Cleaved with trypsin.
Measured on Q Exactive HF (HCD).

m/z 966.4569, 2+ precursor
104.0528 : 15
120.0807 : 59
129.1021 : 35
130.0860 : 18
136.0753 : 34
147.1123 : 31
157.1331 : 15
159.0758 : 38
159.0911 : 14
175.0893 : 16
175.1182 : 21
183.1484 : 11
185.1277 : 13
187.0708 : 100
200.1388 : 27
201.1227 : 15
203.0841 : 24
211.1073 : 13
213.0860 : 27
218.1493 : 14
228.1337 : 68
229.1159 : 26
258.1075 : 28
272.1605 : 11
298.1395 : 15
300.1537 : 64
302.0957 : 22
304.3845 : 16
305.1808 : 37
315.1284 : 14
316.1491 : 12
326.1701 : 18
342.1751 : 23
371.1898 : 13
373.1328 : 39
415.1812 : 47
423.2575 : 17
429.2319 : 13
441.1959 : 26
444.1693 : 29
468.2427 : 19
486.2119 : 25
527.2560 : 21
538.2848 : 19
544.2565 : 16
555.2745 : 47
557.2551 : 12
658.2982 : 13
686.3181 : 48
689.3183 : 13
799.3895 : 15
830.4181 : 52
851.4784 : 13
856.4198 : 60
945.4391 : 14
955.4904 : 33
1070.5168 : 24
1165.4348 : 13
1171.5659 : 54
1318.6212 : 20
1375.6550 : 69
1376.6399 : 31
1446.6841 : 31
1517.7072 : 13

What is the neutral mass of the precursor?
By the relation M = (m/z − 1.00728) × 2, M is 1930.899 Da.

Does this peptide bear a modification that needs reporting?
No, none to report.

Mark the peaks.
| m/z | ion |
|---|---|
| 147.11 | y1 +K |
| 218.15 | y2 +A |
| 305.18 | y3 +S |
| 468.24 | y4 +Y |
| 555.27 | y5 +S |
| 686.32 | y6 +M |
| 799.39 | y7 +I |
| 856.42 | y8 +G |
| 955.49 | y9 +V |
| 1070.52 | y10 +D |
| 1171.57 | y11 +T |
| 1318.62 | y12 +F |
| 1375.66 | y13 +G |
| 1446.68 | y14 +A |
| 1517.71 | y15 +A |
| 187.07 | b2 +DA |
| 300.15 | b3 +L |
| 415.18 | b4 +D |
| 486.21 | b5 +A |
| 557.26 | b6 +A |
| 129.10 | y1-H2O |
| 130.09 | y1-NH3 |
| 200.14 | y2-H2O |
| 201.12 | y2-NH3 |
| 159.08 | a2 |
| 272.16 | a3 |
| 157.13 | internal AL-CO |
| 185.13 | internal AL |
| 229.12 | internal LD |
| 258.11 | internal DAA |
| 298.14 | internal TDV-H2O |
| 315.13 | internal DAAG |
| 316.15 | internal TDV |
| 371.19 | internal ALDA |
| 104.05 | imm. M |
| 120.08 | imm. F |
| 136.08 | imm. Y |

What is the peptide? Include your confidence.
#1 DALDAAGFTDVGIMSYSAK | almost certain

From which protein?
Delta-aminolevulinic acid dehydratase (PCOR1329_LOCUS72525, A0ABN9X1D5, Prorocentrum cordatum), residues 411 to 429.

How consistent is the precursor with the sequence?
The calculated m/z equals 966.4564; accordingly, the error equals +0.5 ppm.

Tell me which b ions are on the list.
b2, b3, b4, b5 and b6.

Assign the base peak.
Peak at m/z 187.0708, assigned b2: the first 2 residues (DA), charge 1+.